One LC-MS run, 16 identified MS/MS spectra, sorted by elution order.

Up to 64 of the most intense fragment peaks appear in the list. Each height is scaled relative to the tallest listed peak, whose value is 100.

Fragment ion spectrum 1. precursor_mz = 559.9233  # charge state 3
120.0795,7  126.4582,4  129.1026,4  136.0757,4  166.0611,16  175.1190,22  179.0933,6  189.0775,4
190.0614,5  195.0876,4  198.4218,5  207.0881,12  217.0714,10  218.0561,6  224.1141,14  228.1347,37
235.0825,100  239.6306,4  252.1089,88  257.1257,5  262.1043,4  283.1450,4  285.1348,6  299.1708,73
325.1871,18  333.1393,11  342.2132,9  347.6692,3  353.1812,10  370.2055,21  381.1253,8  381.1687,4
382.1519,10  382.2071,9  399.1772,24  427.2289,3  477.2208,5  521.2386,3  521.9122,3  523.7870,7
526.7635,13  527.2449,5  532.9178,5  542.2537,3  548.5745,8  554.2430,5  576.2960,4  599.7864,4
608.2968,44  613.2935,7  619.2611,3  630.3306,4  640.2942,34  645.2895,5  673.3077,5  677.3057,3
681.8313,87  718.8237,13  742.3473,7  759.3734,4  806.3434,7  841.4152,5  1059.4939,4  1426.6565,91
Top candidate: NHFYGHVESEM(+15.99)RR [0.99]
Identified fragments: {"b_2-NH3": 235.0825, "y_11": 1426.6565, "b_2": 252.1089, "y_10-CH4SO++": 608.2968, "y_10++": 640.2942, "b_3": 399.1772, "y_1": 175.1190, "a_2": 224.1141, "b_3-NH3": 382.1519, "y_6-NH3": 806.3434, "imm F": 120.0795, "int(HF)": 285.1348, "precursor-NH3+++": 554.2430, "y_8": 1059.4939, "int(GH)": 195.0876, "b_3-H2O": 381.1687, "y_5-CH4SO": 630.3306, "y_3++": 239.6306, "y_6-CH4SO": 759.3734, "imm Y": 136.0757, "y_12+++": 521.9122, "y_5++": 347.6692, "y_5-NH3": 677.3057, "b_5": 619.2611}

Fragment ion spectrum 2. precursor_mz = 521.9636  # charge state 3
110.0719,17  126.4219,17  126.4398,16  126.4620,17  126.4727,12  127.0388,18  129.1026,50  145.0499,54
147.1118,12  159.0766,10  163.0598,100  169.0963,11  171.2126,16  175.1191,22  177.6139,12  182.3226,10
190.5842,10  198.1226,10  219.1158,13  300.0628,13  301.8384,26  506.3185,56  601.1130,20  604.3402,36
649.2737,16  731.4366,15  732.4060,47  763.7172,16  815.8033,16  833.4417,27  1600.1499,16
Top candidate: LRHVPGATGASDVKR [0.90]
Identified fragments: {"b_4": 506.3185, "y_7": 732.4060, "y_5": 604.3402, "y_8": 833.4417, "y_1": 175.1191, "imm H": 110.0719, "b_7": 731.4366}

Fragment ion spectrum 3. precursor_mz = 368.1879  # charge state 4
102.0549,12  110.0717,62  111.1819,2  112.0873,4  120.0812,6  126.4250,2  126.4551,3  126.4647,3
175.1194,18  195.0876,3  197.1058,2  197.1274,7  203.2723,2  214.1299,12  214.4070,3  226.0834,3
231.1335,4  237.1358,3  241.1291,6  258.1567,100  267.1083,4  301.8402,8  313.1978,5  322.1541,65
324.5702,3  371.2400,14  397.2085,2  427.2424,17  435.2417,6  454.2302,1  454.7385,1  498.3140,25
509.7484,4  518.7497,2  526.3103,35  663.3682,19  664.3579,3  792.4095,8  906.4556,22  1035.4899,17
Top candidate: RGVNVHENEIM(+15.99)R [0.99]
Identified fragments: {"y_2-CH4SO": 258.1567, "y_2": 322.1541, "imm H": 110.0717, "b_5": 526.3103, "a_5": 498.3140, "b_8": 906.4556, "b_6": 663.3682, "y_1": 175.1194, "b_4": 427.2424, "b_9": 1035.4899, "y_3-CH4SO": 371.2400, "imm E": 102.0549, "b_2": 214.1299, "b_7": 792.4095, "y_3": 435.2417, "b_3": 313.1978, "int(HE)": 267.1083, "imm R-NH3": 112.0873, "int(VH)": 237.1358, "b_2-NH3": 197.1058}

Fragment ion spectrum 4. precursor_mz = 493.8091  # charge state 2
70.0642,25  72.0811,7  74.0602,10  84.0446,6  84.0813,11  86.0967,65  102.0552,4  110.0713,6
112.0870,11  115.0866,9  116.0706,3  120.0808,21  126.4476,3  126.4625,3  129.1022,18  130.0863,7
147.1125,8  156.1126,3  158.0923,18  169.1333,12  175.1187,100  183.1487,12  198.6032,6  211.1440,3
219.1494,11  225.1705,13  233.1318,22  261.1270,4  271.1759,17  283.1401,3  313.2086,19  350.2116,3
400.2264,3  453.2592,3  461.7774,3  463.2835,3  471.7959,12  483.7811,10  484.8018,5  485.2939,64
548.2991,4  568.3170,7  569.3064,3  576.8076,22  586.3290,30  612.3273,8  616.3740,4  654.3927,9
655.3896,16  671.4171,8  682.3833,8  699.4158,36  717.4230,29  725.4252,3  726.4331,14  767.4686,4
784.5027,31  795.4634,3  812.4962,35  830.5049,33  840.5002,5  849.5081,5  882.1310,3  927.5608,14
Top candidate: RITNTLLR [0.99]
Identified fragments: {"y_1": 175.1187, "imm L/I": 86.0967, "precursor-NH3++": 485.2939, "b_6": 699.4158, "b_7": 812.4962, "y_7": 830.5049, "a_7": 784.5027, "b_5": 586.3290, "y_6": 717.4230, "y_1-NH3": 158.0923, "y_2-NH3": 271.1759, "imm R-NH3": 112.0870, "imm T": 74.0602, "b_6-NH3": 682.3833, "a_6": 671.4171, "b_5-H2O": 568.3170, "precursor-H2O++": 484.8018, "y_5": 616.3740, "b_7-NH3": 795.4634, "b_5-NH3": 569.3064, "b_6++": 350.2116}

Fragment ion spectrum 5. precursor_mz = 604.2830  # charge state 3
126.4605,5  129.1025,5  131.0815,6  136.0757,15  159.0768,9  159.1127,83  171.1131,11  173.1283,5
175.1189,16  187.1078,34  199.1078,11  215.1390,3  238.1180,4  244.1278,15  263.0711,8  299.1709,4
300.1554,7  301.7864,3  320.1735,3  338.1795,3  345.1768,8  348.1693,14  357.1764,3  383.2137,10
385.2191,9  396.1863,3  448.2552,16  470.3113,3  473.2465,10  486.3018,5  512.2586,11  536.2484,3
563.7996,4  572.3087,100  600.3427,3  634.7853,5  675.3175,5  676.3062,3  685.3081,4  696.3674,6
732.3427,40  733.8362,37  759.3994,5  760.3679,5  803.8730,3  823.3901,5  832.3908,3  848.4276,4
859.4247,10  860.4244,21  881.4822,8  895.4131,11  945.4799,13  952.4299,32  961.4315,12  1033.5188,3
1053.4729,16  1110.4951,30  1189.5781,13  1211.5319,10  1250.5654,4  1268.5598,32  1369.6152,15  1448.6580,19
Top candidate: SVGTPTGTGTGYGYEHAR [0.99]
Identified fragments: {"a_2": 159.1127, "y_6": 732.3427, "y_14++": 733.8362, "b_2": 187.1078, "y_8": 952.4299, "y_12": 1268.5598, "y_10": 1110.4951, "y_14-H2O": 1448.6580, "y_1": 175.1189, "y_9": 1053.4729, "imm Y": 136.0757, "y_13": 1369.6152, "b_3": 244.1278, "y_7": 895.4131, "int(TP)": 199.1078, "int(TP-CO)": 171.1131, "y_4": 512.2586, "y_3": 383.2137, "b_10": 859.4247, "y_11": 1211.5319, "int(GT)": 159.0768, "b_4": 345.1768, "int(TPT)": 300.1554, "int(GT-CO)": 131.0815, "y_12++": 634.7853, "y_5": 675.3175, "y_13++": 685.3081, "y_12-H2O": 1250.5654, "y_16-H2O++": 803.8730, "int(GTPT)": 357.1764, "y_13-H2O++": 676.3062}

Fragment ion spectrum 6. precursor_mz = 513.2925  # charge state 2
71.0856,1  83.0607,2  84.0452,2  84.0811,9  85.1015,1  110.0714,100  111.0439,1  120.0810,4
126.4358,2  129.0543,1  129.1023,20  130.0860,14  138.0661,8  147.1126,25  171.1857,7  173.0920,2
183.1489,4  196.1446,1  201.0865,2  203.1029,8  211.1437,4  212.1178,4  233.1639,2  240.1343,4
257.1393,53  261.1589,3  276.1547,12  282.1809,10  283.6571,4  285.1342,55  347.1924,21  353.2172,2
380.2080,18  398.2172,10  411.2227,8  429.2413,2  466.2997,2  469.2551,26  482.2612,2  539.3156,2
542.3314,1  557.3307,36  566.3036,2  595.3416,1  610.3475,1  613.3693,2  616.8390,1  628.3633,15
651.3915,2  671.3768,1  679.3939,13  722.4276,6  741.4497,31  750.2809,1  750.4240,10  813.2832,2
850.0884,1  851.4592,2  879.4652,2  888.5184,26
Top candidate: HFLAPIAEK [0.99]
Identified fragments: {"imm H": 110.0714, "b_2": 285.1342, "a_2": 257.1393, "y_5": 557.3307, "y_7": 741.4497, "y_8": 888.5184, "b_4": 469.2551, "y_1": 147.1126, "y_3": 347.1924, "y_1-H2O": 129.1023, "b_3-H2O": 380.2080, "y_6": 628.3633, "y_1-NH3": 130.0860, "b_6": 679.3939, "y_2": 276.1547, "int(LAP)": 282.1809, "b_3": 398.2172, "b_7": 750.4240, "imm K-NH3": 84.0811, "int(PIAE)": 411.2227, "int(PI-CO)": 183.1489, "int(PI)": 211.1437, "imm F": 120.0810, "b_5++": 283.6571, "int(FL)": 261.1589, "b_5": 566.3036, "int(APIA)": 353.2172, "y_5-H2O": 539.3156, "b_8": 879.4652, "int(FL-CO)": 233.1639, "int(AE-CO)": 173.0920, "imm E-H2O": 84.0452, "int(AE)": 201.0865}

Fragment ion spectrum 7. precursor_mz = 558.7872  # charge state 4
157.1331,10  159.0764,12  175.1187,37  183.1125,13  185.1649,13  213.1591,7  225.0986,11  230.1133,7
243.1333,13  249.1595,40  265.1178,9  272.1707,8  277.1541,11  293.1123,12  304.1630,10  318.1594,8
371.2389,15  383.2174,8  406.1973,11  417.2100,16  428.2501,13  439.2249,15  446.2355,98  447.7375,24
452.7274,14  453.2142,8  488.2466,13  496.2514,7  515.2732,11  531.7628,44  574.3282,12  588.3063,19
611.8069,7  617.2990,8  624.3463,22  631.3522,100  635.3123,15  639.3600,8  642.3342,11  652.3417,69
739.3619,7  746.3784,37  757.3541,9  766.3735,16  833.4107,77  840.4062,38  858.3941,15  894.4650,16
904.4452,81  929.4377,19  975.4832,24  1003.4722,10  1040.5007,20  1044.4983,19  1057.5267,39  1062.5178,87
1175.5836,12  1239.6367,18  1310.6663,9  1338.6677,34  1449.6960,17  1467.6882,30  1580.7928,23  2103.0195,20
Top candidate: KAIDSHLEYISAASDGKGVDR [0.99]
Identified fragments: {"y_6": 631.3522, "y_4": 446.2355, "y_11": 1062.5178, "y_9": 904.4452, "y_8": 833.4107, "b_6": 652.3417, "y_11++": 531.7628, "int(YI-CO)": 249.1595, "b_9": 1057.5267, "y_1": 175.1187, "y_7": 746.3784, "y_13": 1338.6677, "y_10": 975.4832, "b_8++": 447.7375, "y_15": 1580.7928, "a_6": 624.3463, "b_9-NH3": 1040.5007, "y_12++": 588.3063, "y_11-H2O": 1044.4983, "b_11-H2O": 1239.6367, "y_14-H2O": 1449.6960, "y_8++": 417.2100, "b_8": 894.4650, "b_6-NH3": 635.3123, "b_8-NH3++": 439.2249, "y_9++": 452.7274, "b_2-NH3": 183.1125, "b_4": 428.2501, "int(LE)": 243.1333, "y_10++": 488.2466, "y_5": 574.3282, "int(SA)": 159.0764, "int(EY)": 293.1123, "int(LEY)": 406.1973, "int(SH)": 225.0986, "int(YI)": 277.1541, "int(EY-CO)": 265.1178, "b_12-H2O": 1310.6663, "b_6-NH3++": 318.1594, "b_7++": 383.2174, "b_14+++": 496.2514, "int(SAA)": 230.1133}

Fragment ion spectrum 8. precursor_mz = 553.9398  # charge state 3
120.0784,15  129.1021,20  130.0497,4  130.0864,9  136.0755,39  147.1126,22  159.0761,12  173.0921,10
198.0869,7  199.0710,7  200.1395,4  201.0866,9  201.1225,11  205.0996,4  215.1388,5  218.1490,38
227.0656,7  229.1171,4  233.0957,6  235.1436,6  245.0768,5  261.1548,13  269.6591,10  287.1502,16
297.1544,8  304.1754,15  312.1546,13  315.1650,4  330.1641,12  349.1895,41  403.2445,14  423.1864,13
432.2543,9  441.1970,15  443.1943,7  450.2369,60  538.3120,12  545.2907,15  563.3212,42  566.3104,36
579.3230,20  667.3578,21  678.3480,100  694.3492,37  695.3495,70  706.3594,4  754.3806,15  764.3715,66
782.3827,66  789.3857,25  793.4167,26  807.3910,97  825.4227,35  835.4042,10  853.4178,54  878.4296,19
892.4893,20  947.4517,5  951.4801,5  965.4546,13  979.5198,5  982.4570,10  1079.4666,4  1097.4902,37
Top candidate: FRVYESAEDLTMAK [0.99]
Identified fragments: {"y_6": 678.3480, "y_7": 807.3910, "b_5": 695.3495, "b_6": 782.3827, "b_6-H2O": 764.3715, "y_4": 450.2369, "b_7": 853.4178, "y_5": 563.3212, "y_3": 349.1895, "imm Y": 136.0755, "y_2": 218.1490, "b_9": 1097.4902, "b_4": 566.3104, "a_7": 825.4227, "y_7-H2O": 789.3857, "y_1": 147.1126, "a_5": 667.3578, "y_1-H2O": 129.1021, "y_8": 878.4296, "b_2-NH3": 287.1502, "imm F": 120.0784, "b_2": 304.1754, "b_3": 403.2445, "y_9": 965.4546, "int(DLT-H2O)": 312.1546, "int(DLT)": 330.1641, "int(SA)": 159.0761, "a_4": 538.3120, "y_2-NH3": 201.1225, "int(AE-CO)": 173.0921, "b_8": 982.4570, "b_7-H2O": 835.4042, "int(AE)": 201.0866, "y_1-NH3": 130.0864, "int(ED-H2O)": 227.0656, "int(TM)": 233.0957, "int(LT)": 215.1388, "y_9-H2O": 947.4517, "int(ED)": 245.0768, "int(DL)": 229.1171, "y_2-H2O": 200.1395, "int(TM-CO)": 205.0996}

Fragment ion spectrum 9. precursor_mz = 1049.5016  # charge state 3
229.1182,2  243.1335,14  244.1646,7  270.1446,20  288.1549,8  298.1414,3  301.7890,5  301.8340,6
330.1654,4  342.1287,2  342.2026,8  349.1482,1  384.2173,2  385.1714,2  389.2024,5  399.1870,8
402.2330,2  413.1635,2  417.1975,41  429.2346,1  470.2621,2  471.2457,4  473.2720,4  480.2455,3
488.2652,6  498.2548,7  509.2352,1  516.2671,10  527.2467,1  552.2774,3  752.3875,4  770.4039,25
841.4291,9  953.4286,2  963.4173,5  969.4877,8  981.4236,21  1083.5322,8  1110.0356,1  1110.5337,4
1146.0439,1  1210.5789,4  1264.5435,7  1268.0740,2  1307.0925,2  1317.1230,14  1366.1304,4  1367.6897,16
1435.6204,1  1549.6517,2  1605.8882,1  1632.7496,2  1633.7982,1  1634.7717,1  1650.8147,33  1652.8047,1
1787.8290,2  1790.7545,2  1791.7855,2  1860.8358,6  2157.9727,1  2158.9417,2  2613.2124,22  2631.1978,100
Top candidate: SSLEVPDEAGSSLSHPADGNLNGAAPAEAGTPK [0.90]
Identified fragments: {"y_28": 2631.1978, "b_4": 417.1975, "y_18": 1650.8147, "y_8": 770.4039, "y_28-H2O": 2613.2124, "b_3-H2O": 270.1446, "y_15": 1367.6897, "int(LE)": 243.1335, "b_5": 516.2671, "y_9": 841.4291, "y_12": 1083.5322, "int(LEV)": 342.2026, "b_4-H2O": 399.1870, "b_3": 288.1549, "y_11": 969.4877, "b_5-H2O": 498.2548, "y_2": 244.1646, "a_4": 389.2024, "y_5": 473.2720, "y_8-H2O": 752.3875, "int(SLE)": 330.1654, "int(PAE)": 298.1414, "y_28-H2O++": 1307.0925, "int(PDE)": 342.1287, "int(EV)": 229.1182, "int(PDEA)": 413.1635, "y_4": 402.2330, "y_4-H2O": 384.2173, "y_18-NH3": 1633.7982, "int(PAEAGT)": 527.2467, "int(SLEV)": 429.2346, "y_24++": 1110.0356}

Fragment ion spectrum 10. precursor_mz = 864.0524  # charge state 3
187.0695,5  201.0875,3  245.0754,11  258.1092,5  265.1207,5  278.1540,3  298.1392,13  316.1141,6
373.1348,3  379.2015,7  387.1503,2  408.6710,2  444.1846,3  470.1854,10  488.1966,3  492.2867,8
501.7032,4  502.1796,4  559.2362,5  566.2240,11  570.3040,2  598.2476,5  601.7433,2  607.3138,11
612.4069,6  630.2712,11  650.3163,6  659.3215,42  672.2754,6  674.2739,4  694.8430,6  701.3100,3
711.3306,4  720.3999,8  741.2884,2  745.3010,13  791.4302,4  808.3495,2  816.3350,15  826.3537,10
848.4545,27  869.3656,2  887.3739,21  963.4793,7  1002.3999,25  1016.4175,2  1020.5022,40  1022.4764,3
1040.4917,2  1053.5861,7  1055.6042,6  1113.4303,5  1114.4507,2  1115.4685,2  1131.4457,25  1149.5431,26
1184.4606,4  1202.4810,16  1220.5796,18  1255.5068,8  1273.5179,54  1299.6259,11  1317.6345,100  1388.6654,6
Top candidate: KDEDAADAADEAAPAEGDGAIDLTMK [0.99]
Identified fragments: {"y_13": 1317.6345, "b_13": 1273.5179, "y_13++": 659.3215, "y_10": 1020.5022, "y_8": 848.4545, "y_11": 1149.5431, "b_10": 1002.3999, "b_11": 1131.4457, "b_9": 887.3739, "y_12": 1220.5796, "b_12": 1202.4810, "b_8": 816.3350, "b_7": 745.3010, "int(PAE)": 298.1392, "b_6": 630.2712, "b_11++": 566.2240, "int(DE)": 245.0754, "y_5": 607.3138, "y_13-H2O": 1299.6259, "b_4-H2O": 470.1854, "y_4": 492.2867, "y_6": 720.3999, "b_13-H2O": 1255.5068, "y_3": 379.2015, "y_9": 963.4793, "int(EDA)": 316.1141, "y_14": 1388.6654, "y_14++": 694.8430, "y_13-H2O++": 650.3163, "int(DA)": 187.0695, "int(DAA)": 258.1092, "b_5": 559.2362, "b_11-H2O": 1113.4303, "b_12-H2O": 1184.4606, "y_7": 791.4302, "b_10++": 501.7032, "b_9++": 444.1846, "int(DAAD)": 373.1348, "y_2": 278.1540, "b_4": 488.1966, "int(EA)": 201.0875, "b_9-H2O": 869.3656, "b_8++": 408.6710, "b_12++": 601.7433, "int(EDAA)": 387.1503}

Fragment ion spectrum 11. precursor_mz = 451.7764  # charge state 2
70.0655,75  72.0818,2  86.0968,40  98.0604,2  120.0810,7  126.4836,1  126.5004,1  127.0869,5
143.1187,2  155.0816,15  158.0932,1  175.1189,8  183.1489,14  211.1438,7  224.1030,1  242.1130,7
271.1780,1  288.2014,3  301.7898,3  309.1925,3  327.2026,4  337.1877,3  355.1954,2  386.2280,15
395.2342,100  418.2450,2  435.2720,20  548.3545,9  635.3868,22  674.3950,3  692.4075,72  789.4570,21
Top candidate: LPGSIFLR [0.99]
Identified fragments: {"y_7++": 395.2342, "imm P": 70.0655, "y_6": 692.4075, "imm L/I": 86.0968, "y_5": 635.3868, "y_7": 789.4570, "y_3": 435.2720, "y_7-H2O++": 386.2280, "int(PG)": 155.0816, "a_2": 183.1489, "y_4": 548.3545, "y_1": 175.1189, "int(PGS)": 242.1130, "imm F": 120.0810, "b_2": 211.1438, "int(PG-CO)": 127.0869, "a_4": 327.2026, "y_6-H2O": 674.3950, "y_5-H2O++": 309.1925, "y_2": 288.2014, "b_4-H2O": 337.1877, "b_4": 355.1954, "y_3-NH3": 418.2450, "y_1-NH3": 158.0932, "y_2-NH3": 271.1780, "int(PGS-H2O)": 224.1030}

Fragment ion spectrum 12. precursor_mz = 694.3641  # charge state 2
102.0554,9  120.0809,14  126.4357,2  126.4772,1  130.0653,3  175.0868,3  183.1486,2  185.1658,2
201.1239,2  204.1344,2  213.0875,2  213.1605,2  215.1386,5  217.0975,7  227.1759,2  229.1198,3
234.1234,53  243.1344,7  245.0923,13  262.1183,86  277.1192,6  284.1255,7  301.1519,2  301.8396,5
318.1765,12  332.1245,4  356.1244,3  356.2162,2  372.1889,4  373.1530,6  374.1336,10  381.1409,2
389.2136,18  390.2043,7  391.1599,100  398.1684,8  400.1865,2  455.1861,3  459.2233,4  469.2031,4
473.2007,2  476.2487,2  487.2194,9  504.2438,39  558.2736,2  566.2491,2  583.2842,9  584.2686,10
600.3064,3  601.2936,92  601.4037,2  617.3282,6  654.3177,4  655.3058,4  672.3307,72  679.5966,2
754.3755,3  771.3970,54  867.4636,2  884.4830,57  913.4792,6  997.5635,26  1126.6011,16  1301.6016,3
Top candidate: NFEIIVAPDANGK [0.99]
Identified fragments: {"b_3": 391.1599, "y_6": 601.2936, "b_2": 262.1183, "y_7": 672.3307, "b_8": 884.4830, "y_8": 771.3970, "a_2": 234.1234, "b_4": 504.2438, "y_10": 997.5635, "y_4": 389.2136, "y_11": 1126.6011, "imm F": 120.0809, "b_2-NH3": 245.0923, "y_3": 318.1765, "b_3-NH3": 374.1336, "y_6-NH3": 584.2686, "y_6-H2O": 583.2842, "imm E": 102.0554, "b_4-NH3": 487.2194, "int(PDAN)": 398.1684, "int(APD)": 284.1255, "int(EI)": 243.1344, "int(FEI)": 390.2043, "b_3-H2O": 373.1530, "b_5": 617.3282, "int(FE)": 277.1192, "int(EI-CO)": 215.1386, "y_7-NH3": 655.3058, "y_7-H2O": 654.3177, "y_4-NH3": 372.1889, "int(PDANG)": 455.1861, "b_5-NH3": 600.3064, "y_8-NH3": 754.3755, "int(IV-CO)": 185.1658, "int(II)": 227.1759, "y_2": 204.1344, "int(IV)": 213.1605, "b_8-NH3": 867.4636, "int(EII)": 356.2162, "a_4": 476.2487, "y_6++": 301.1519, "int(PD)": 213.0875}

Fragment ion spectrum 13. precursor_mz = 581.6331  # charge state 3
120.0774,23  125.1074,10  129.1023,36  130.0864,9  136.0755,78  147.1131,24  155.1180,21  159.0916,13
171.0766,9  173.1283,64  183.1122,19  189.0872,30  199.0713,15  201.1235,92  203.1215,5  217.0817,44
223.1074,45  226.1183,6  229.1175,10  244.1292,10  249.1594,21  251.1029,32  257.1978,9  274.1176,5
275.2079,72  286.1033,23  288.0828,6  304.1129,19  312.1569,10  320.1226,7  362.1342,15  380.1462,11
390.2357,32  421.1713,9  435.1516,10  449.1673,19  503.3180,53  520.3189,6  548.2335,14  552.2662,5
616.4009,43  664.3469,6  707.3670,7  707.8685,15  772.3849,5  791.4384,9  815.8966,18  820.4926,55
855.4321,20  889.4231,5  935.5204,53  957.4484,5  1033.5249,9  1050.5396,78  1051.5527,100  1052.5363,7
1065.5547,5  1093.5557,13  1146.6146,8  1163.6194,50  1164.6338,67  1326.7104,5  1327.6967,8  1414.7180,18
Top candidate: LSESYLDDGFILDKK [0.99]
Identified fragments: {"b_2": 201.1235, "imm Y": 136.0755, "y_9": 1050.5396, "y_2": 275.2079, "a_2": 173.1283, "y_7": 820.4926, "y_4": 503.3180, "y_8": 935.5204, "y_10": 1163.6194, "int(SY-CO)": 223.1074, "int(SE)": 217.0817, "y_5": 616.4009, "y_1-H2O": 129.1023, "int(SY)": 251.1029, "y_3": 390.2357, "int(SE-CO)": 189.0872, "y_1": 147.1131, "int(SES-H2O)": 286.1033, "b_2-H2O": 183.1122, "int(SES)": 304.1129, "int(ESY-H2O)": 362.1342, "int(SE-H2O)": 199.0713, "int(ESY)": 380.1462, "int(LD)": 229.1175, "b_3-H2O": 312.1569, "int(DDGF)": 435.1516, "int(DK)": 244.1292, "y_1-NH3": 130.0864, "y_2-H2O": 257.1978, "y_9-NH3": 1033.5249, "y_10-NH3": 1146.6146, "int(DGF)": 320.1226, "y_12++": 707.3670, "int(DDG)": 288.0828}

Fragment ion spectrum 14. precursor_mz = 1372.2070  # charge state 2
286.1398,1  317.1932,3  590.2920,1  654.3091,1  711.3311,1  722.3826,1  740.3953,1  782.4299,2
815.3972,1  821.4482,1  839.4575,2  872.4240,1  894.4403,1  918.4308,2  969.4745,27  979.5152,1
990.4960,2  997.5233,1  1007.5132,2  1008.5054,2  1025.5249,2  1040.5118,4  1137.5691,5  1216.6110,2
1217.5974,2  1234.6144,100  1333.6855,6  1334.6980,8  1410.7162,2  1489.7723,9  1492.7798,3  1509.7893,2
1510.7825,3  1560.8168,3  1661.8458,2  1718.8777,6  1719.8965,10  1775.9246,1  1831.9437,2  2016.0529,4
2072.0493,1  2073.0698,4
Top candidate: GLDLNSAGPSIGTAGVVPPAPGPQASDAAR [0.99]
Identified fragments: {"y_13": 1234.6144, "y_10": 969.4745, "y_16": 1489.7723, "y_29-H2O++": 1334.6980, "y_19": 1718.8777, "y_14": 1333.6855, "y_12": 1137.5691, "y_11": 1040.5118, "y_22": 2016.0529, "y_23": 2073.0698, "y_17": 1560.8168, "b_17-NH3": 1492.7798, "b_17 iso1": 1510.7825, "y_3": 317.1932, "y_13-NH3": 1217.5974, "b_11-NH3": 1008.5054, "b_11-H2O": 1007.5132, "y_13-H2O": 1216.6110, "b_17": 1509.7893, "b_11": 1025.5249, "b_16": 1410.7162, "y_18": 1661.8458, "y_8": 815.3972, "b_7-NH3": 654.3091, "b_3": 286.1398, "b_8-NH3": 711.3311, "y_9": 872.4240, "b_10-H2O": 894.4403, "y_6": 590.2920}

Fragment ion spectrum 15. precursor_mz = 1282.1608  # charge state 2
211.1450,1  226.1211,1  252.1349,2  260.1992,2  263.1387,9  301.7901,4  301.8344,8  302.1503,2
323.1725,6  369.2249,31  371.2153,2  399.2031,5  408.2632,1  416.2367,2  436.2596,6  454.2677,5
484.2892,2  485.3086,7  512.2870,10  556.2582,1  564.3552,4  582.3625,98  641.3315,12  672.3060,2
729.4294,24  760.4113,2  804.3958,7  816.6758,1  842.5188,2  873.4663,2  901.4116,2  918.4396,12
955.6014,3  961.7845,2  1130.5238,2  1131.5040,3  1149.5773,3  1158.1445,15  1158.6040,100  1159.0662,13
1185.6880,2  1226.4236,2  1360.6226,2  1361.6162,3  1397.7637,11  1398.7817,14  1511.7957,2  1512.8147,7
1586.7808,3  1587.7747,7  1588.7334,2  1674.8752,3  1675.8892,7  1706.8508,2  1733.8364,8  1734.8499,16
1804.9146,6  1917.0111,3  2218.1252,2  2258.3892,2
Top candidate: FTPPGFIEYNPDTELIFPPQLK [0.99]
Identified fragments: {"y_5": 582.3625, "y_6": 729.4294, "int(PPGFIE)": 641.3315, "y_12": 1397.7637, "int(PPGFI)": 512.2870, "y_4": 485.3086, "int(PPQ)": 323.1725, "int(PPGF)": 399.2031, "y_16": 1917.0111, "y_8": 955.6014, "b_12-NH3": 1361.6162, "y_14": 1674.8752, "y_20-NH3++": 1149.5773, "y_13": 1511.7957, "y_7": 842.5188, "b_7": 760.4113, "y_19": 2218.1252, "b_12-H2O": 1360.6226, "int(PPG)": 252.1349, "y_10": 1185.6880, "int(PGF)": 302.1503, "y_2": 260.1992, "int(PDTEL)": 556.2582}

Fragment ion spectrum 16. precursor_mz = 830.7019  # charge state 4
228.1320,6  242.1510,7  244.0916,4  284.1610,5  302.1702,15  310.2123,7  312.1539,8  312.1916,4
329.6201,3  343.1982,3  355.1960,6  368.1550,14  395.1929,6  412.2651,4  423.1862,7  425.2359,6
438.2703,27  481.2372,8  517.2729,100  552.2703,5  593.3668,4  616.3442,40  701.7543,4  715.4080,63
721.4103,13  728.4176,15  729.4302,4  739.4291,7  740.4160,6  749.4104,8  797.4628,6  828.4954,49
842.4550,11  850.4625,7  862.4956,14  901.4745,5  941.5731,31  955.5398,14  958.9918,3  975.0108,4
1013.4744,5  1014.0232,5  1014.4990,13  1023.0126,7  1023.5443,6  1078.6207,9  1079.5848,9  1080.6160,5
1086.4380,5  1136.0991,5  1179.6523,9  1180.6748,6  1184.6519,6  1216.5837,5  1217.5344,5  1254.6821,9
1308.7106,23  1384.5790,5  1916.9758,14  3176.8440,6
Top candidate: SLTPIVQPDVLIQDSEYLETHLIVVPSSAR [0.90]
Identified fragments: {"y_5": 517.2729, "y_7": 715.4080, "y_8": 828.4954, "y_6": 616.3442, "y_9": 941.5731, "int(PIVQ)": 438.2703, "y_12": 1308.7106, "b_3": 302.1702, "int(ETH)": 368.1550, "b_7-H2O": 721.4103, "y_10": 1078.6207, "int(PDV)": 312.1539, "int(LETH)": 481.2372, "int(IQ)": 242.1510, "b_7": 739.4291, "int(PIV)": 310.2123, "int(PDVL)": 425.2359, "int(VQ)": 228.1320, "y_18-NH3++": 1014.0232, "b_3-H2O": 284.1610, "int(QD)": 244.0916, "b_6-H2O": 593.3668, "int(LTP)": 312.1916}
Probable co-eluting peptide: EQQLALINVNLAEVLNPEIIEK, 3+, precursor 830.80. Ions: y_6 728.4176, y_7 842.4550, y_8 955.5398, y_11 1254.6821

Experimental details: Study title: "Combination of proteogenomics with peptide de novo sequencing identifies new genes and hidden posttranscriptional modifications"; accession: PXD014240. The analysed material came from Sordaria macrospora. The protease used was trypsin.